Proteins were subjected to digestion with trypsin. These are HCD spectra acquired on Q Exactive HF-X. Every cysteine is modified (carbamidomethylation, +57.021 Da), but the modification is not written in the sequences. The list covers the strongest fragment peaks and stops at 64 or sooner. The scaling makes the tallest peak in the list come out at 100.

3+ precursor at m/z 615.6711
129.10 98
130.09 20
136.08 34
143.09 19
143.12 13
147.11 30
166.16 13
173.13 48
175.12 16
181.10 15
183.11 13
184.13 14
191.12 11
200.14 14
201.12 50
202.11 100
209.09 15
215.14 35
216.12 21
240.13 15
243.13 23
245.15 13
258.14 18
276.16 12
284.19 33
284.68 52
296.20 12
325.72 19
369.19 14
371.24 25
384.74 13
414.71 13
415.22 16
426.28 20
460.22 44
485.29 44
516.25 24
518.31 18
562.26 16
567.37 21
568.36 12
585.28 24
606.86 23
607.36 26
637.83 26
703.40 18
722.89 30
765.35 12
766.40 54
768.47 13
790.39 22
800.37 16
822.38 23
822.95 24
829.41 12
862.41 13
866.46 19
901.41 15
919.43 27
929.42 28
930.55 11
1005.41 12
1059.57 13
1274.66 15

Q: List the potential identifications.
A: LSLSGLSQENIAKEVEK
Confidence: 99%

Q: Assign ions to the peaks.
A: y1 at 147.11, y2 at 276.16, y6 at 703.40, y9 at 1059.57, y11 at 1274.66, y11++ at 637.83, y13++ at 722.89, y14++ at 766.40, y15++ at 822.95, y16++ at 866.46, b2 at 201.12, y1-H2O at 129.10, y1-NH3 at 130.09, y2-H2O at 258.14, b2-H2O at 183.11, b3-H2O at 296.20, a2 at 173.13